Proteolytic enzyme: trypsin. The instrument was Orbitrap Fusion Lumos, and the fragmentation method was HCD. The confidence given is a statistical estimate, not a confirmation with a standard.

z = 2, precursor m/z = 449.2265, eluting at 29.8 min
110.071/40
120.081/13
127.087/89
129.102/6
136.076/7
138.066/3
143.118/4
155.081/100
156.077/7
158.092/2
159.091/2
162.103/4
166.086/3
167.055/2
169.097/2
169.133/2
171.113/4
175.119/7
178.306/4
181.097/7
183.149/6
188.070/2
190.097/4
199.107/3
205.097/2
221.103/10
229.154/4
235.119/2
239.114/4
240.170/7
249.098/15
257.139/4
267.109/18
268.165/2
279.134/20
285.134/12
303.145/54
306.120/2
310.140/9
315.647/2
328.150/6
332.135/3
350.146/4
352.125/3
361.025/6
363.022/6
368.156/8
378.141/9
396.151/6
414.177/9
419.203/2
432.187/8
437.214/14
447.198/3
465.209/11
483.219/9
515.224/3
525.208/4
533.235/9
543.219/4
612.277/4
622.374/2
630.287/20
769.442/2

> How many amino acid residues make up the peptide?
8 amino acid residues.

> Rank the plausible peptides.
GPIPTEHF, 99%

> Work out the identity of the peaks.
110.071 → imm. H
120.081 → imm. F
127.087 → a_2+
155.081 → b_2+
166.086 → y_1+
171.113 → internal PT-CO
181.097 → internal PT-H2O
199.107 → internal PT
239.114 → internal EH-CO
240.170 → a_3+
249.098 → internal EH-H2O
267.109 → internal EH
268.165 → b_3+
285.134 → y_2-H2O+
303.145 → y_2+
310.140 → internal PTE-H2O
315.647 → y_5++
328.150 → internal PTE
350.146 → internal TEH-H2O
368.156 → internal TEH
414.177 → y_3-H2O+
432.187 → y_3+
465.209 → internal PTEH
515.224 → y_4-H2O+
533.235 → y_4+
612.277 → y_5-H2O+
630.287 → y_5+

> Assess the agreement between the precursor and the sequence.
Computed m/z 449.2269, giving -0.9 ppm error.

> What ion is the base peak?
Peak m/z 155.081 -> b_2+: the first 2 residues (GP), charge 1+.

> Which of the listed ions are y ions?
y1, y2, y3, y4 and y5.